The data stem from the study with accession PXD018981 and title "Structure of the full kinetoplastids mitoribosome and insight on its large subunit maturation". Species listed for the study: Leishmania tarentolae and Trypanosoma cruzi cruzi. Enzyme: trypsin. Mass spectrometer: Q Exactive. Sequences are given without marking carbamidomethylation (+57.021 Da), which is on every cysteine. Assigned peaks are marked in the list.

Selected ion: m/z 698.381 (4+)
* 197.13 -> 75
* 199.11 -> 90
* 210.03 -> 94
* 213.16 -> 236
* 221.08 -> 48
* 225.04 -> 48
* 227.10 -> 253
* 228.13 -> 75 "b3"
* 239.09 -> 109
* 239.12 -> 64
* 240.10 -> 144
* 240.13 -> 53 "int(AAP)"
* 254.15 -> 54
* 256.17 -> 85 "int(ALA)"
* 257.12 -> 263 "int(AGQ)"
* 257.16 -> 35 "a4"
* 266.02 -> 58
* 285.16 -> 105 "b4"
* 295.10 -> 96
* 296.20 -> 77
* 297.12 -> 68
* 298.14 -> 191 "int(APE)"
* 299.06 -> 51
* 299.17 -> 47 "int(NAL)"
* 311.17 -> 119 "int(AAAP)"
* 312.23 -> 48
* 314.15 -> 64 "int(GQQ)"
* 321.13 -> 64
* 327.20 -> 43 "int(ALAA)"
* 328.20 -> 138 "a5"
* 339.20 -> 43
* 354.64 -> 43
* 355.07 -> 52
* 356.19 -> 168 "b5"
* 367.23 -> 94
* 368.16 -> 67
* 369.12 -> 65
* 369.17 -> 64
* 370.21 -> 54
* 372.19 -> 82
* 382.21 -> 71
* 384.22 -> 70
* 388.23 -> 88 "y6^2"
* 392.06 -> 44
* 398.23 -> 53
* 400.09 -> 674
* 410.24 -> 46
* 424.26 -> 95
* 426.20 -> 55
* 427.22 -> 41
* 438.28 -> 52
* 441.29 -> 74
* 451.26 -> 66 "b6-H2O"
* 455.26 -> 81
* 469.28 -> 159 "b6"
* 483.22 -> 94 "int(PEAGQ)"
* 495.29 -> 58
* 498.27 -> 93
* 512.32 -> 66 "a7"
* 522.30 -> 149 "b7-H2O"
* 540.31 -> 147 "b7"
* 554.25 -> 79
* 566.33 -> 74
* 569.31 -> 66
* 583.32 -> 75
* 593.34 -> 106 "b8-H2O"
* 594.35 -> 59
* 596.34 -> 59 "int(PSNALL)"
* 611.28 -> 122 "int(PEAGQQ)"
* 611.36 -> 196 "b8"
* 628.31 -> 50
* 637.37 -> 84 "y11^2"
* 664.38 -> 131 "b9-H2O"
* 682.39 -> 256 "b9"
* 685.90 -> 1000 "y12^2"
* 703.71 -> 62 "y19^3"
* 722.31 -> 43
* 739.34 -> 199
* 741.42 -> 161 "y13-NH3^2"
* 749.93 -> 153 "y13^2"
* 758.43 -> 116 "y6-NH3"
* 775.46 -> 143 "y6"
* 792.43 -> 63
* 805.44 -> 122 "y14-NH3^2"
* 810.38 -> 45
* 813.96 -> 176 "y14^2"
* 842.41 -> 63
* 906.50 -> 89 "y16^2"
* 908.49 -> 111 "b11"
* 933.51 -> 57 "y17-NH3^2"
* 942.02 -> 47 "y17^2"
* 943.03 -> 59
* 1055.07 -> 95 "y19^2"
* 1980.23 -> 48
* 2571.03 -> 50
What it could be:
- AGVGALAAAPEAGQQQPSNALLPYALRR (prob. 99%)
PTMs: none
Formula: C122H200N38O37
Calculated mass: 2789.4937 Da
Share of listed intensity explained: 54%
Bond coverage: 14 of 27
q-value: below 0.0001
Protein match: Uncharacterized protein (LtaPh_1911500, A0A640KEZ5)
Organism: Leishmania tarentolae